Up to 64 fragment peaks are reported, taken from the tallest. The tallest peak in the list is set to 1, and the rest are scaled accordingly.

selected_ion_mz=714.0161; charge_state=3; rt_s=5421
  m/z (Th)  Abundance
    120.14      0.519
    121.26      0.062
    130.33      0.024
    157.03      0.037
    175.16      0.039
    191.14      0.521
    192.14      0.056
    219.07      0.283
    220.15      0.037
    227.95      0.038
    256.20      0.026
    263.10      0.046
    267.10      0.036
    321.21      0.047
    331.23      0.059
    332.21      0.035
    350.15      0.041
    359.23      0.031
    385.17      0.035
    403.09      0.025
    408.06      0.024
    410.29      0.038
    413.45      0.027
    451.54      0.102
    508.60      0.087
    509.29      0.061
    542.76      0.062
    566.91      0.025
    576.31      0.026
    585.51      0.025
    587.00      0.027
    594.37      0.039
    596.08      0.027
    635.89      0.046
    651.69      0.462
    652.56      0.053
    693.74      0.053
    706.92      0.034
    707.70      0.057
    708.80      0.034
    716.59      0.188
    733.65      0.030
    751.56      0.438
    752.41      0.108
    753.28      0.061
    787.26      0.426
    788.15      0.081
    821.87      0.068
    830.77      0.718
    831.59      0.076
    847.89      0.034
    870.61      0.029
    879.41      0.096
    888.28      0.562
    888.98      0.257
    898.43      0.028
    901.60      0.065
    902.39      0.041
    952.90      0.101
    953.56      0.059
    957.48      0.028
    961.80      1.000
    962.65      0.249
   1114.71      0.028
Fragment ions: 175.16: y1 +R, 331.23: y2 +R, 901.60: y8, 451.54: y8^2, 508.60: y9^2 +D, 651.69: y12^2 +GLD, 751.56: y14^2 +AE, 787.26: y15^2 +A, 830.77: y16^2 +S, 888.28: y17^2 +D, 961.80: y18^2 +F, 219.07: b2 +AF, 191.14: a2, 952.90: y18-17^2 or y18-18^2, 120.14: Imm-F
Peptide call: AFFDSAAEGLDDLAGSIERR, confident
Elemental formula: C92H142N26O33; Bond coverage: 10 of 19; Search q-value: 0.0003

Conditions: The specimen is from Methylorubrum extorquens PA1. Sample conditions: strain: PA1; material: bacterial cells. The sample was digested using trypsin. Fragmentation: HCD; instrument: Orbitrap Fusion. Fragment masses are of low resolution, good to about 0.5 m/z.